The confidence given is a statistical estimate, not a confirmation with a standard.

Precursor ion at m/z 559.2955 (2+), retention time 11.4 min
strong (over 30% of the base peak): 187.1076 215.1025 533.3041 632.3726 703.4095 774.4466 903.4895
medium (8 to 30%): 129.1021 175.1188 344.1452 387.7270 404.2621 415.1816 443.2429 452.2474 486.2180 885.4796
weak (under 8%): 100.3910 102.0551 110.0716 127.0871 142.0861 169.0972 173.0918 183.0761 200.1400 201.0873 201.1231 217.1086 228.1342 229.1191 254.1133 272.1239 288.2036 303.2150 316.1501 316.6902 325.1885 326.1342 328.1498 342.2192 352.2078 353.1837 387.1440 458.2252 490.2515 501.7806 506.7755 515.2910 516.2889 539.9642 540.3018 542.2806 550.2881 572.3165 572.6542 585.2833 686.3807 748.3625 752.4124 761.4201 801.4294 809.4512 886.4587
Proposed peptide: DVEAAVETKR [99%]
Chemical formula: C46H80N14O18; Monoisotopic mass: 1116.5775 Da; Mass error: -0.9 ppm; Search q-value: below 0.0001
Marked peaks:
  102.06 E immonium
  173.09 int(EA-CO)
  175.12 y1
  183.08 int(EA-H2O)
  187.11 a2
  201.09 int(EA)
  201.12 int(VE-CO)
  215.10 b2
  229.12 int(VE)
  254.11 int(EAA-H2O)
  272.12 int(EAA)
  303.22 y2
  316.15 a3
  316.69 y5++
  326.13 b3-H2O
  344.15 b3
  352.21 y6++
  387.73 y7++
  404.26 y3
  415.18 b4
  443.24 y8-H2O++
  452.25 y8++
  458.23 a5
  486.22 b5
  501.78 y9++
  515.29 y4-H2O
  533.30 y4
  550.29 p-H2O++
  585.28 b6
  632.37 y5
  686.38 y6-NH3
  703.41 y6
  774.45 y7
  885.48 y8-H2O
  886.46 y8-NH3
  903.49 y8

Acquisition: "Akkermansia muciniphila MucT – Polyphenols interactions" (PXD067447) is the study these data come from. Sample origin: Akkermansia muciniphila ATCC BAA-835. Digestion: trypsin. Instrument: Orbitrap Exploris 480; fragmentation: HCD.